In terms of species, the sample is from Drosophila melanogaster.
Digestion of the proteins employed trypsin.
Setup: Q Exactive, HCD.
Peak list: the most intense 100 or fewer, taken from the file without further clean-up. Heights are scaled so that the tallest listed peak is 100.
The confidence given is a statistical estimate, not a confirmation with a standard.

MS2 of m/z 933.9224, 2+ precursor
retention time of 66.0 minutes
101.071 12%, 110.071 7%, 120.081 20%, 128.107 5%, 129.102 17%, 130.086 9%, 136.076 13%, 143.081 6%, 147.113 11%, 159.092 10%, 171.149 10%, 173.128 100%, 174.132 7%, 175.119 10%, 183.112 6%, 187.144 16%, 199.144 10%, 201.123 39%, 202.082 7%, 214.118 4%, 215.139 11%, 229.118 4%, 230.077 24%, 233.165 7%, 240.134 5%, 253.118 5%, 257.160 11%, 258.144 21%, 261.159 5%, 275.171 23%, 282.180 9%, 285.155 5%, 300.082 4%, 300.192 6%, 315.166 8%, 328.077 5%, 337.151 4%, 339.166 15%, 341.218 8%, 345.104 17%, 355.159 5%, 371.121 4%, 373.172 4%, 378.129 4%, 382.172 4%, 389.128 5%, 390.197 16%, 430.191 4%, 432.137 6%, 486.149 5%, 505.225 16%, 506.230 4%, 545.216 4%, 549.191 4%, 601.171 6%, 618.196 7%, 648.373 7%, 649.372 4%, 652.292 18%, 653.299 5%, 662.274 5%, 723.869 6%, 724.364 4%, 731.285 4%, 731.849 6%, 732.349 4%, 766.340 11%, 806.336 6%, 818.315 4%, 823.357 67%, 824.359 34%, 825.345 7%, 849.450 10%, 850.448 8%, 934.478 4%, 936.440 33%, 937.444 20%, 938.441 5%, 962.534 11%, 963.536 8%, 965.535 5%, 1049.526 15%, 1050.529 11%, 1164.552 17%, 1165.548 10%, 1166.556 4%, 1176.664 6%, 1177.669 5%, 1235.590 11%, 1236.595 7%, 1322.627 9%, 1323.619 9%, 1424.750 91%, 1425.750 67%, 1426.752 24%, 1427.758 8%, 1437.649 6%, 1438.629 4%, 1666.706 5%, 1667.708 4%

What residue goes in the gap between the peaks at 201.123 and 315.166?
Gap 114.043: asparagine (N), residue mass 114.043.

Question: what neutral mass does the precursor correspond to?
It comes to 1865.830 Da, via (m/z − 1.00728) × 2.

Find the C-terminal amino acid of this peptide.
Lysine (K)

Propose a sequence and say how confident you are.
TVNDDSADLLGNFDDQK
ID confidence: 0.99

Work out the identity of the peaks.
  101.071 imm Q
  120.081 imm F
  129.102 y1-H2O
  130.086 y1-NH3
  147.113 y1
  173.128 a2
  174.132 a2 13C
  183.112 b2-H2O
  201.123 b2
  202.082 int. ND-CO
  214.118 int. VN
  229.118 int. DL
  230.077 int. ND
  257.160 y2-H2O
  258.144 y2-NH3
  275.171 y2
  285.155 int. LGN
  315.166 b3
  345.104 int. NDD
  373.172 y3-NH3
  378.129 int. FDD
  389.128 int. DDSA
  390.197 y3
  430.191 b4
  432.137 int. NDDS
  505.225 y4
  506.230 y4 13C
  545.216 b5
  652.292 y5
  653.299 y5 13C
  766.340 y6
  806.336 y7-NH3
  818.315 b8
  823.357 y7
  824.359 y7 13C
  825.345 y15-NH3++
  936.440 y8
  937.444 y8 13C
  938.441 y8 13C2
  1049.526 y9
  1050.529 y9 13C
  1164.552 y10
  1165.548 y10 13C
  1166.556 y10 13C2
  1235.590 y11
  1236.595 y11 13C
  1322.627 y12
  1323.619 y12 13C
  1437.649 y13
  1666.706 y15
  1667.708 y15 13C

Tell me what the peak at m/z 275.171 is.
What appears at m/z 275.171 is y2, namely the last 2 residues (QK), charge 1+.

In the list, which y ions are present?
y1, y2, y3, y4, y5, y6, y7, y8, y9, y10, y11, y12, y13 and y15.